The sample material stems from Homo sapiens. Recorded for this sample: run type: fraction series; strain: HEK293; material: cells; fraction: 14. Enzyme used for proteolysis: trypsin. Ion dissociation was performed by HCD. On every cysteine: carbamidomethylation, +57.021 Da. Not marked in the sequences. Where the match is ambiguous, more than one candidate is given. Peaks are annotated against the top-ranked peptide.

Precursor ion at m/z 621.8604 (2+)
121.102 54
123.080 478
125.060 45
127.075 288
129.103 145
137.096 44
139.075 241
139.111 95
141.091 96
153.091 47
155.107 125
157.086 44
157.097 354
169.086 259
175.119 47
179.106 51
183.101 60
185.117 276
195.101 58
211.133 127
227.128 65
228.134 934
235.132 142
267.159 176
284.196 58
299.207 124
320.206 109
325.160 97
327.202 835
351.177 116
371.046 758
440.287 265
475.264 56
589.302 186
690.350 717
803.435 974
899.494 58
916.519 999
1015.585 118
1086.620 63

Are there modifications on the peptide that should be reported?
Yes. Present: carbamylation on the N-terminus.

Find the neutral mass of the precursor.
The neutral mass is 1241.706 Da, from (m/z − 1.00728) × 2.

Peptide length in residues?
It has 11 residues.

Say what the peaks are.
* 175.119 = y1+ +R
* 475.264 = y4+ +SNV
* 589.302 = y5+ +N
* 690.350 = y6+ +T
* 803.435 = y7+ +I
* 916.519 = y8+ +L
* 1015.585 = y9+ +V
* 1086.620 = y10+ +A
* 157.097 = b1+ +(+43.01)-L
* 228.134 = b2+ +A
* 327.202 = b3+ +V
* 440.287 = b4+ +L
* 899.494 = y8-NH3+
* 129.103 = a1+
* 299.207 = a3+
* 284.196 = internal AVL

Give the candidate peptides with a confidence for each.
(+43.01)-LAVLITNSNVR (confidence 0.99)

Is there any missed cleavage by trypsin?
No missed sites.

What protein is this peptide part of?
Galactokinase (GALK1, P51570), residues 218 to 228.

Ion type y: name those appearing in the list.
y1, y4, y5, y6, y7, y8, y9 and y10.

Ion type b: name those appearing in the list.
b1, b2, b3 and b4.